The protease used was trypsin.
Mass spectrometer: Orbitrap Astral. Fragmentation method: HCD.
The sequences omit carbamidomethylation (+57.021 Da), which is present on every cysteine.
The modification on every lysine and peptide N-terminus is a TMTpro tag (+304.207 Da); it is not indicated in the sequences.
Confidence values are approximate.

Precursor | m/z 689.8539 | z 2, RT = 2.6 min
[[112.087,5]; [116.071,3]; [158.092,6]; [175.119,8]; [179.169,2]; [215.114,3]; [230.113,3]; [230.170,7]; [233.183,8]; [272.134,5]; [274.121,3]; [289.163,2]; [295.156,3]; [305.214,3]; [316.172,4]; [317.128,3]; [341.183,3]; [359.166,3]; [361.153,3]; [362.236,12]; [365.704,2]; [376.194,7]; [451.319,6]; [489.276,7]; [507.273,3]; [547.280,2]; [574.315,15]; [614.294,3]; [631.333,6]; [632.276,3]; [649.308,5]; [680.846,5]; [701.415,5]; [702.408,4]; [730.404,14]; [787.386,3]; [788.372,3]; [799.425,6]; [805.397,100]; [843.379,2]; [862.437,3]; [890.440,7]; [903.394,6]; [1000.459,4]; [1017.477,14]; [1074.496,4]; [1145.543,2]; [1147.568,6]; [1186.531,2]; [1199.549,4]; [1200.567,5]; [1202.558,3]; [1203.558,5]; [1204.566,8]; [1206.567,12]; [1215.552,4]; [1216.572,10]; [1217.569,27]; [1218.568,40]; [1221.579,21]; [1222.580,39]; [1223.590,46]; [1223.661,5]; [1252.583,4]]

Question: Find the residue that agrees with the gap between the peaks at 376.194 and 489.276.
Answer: Peak-to-peak difference 113.082; matches leucine or isoleucine (L/I), residue mass 113.084.

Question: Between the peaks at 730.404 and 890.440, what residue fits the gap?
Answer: The difference is 160.036, which corresponds to cysteine (C) with carbamidomethylation, residue mass 160.031.

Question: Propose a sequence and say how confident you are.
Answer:
1. GPDGVCLSGGR (0.99)

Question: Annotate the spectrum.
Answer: 112.087 -> imm. R-NH3; 158.092 -> y1-NH3; 175.119 -> y1; 215.114 -> y2-NH3; 272.134 -> y3-NH3; 274.121 -> internal-CL; 289.163 -> y3; 305.214 -> intact tag; 317.128 -> internal-GVC; 359.166 -> y4-NH3; 361.153 -> internal-CLS; 362.236 -> b1; 376.194 -> y4; 489.276 -> y5; 574.315 -> b3; 631.333 -> b4; 632.276 -> y6-NH3; 649.308 -> y6; 680.846 -> precursor-H2O 2+; 702.408 -> a5; 730.404 -> b5; 787.386 -> y8-H2O; 788.372 -> y8-NH3; 805.397 -> y8; 862.437 -> a6; 890.440 -> b6; 903.394 -> y9-NH3; 1000.459 -> y10-NH3; 1017.477 -> y10; 1147.568 -> b9